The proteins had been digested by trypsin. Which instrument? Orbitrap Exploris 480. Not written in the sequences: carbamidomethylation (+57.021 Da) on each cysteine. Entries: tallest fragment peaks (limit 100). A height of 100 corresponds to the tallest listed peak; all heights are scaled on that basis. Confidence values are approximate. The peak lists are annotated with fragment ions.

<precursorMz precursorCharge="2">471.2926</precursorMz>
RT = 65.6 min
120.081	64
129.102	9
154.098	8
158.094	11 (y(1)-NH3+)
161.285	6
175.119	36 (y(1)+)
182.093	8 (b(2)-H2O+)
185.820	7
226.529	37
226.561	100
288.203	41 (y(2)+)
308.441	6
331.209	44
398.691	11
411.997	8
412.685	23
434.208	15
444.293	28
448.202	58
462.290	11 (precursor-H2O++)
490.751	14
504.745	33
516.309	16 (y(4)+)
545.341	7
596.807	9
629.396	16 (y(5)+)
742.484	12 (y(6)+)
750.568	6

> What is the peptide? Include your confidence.
QALLLDLR
Match confidence: 99%

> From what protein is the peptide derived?
Aminoglycoside phosphotransferase domain-containing protein (DAEQUDRAFT_724539, A0A165RUB2, Daedalea quercina), residues 142 to 149; it is shared, with other genes numbering 1.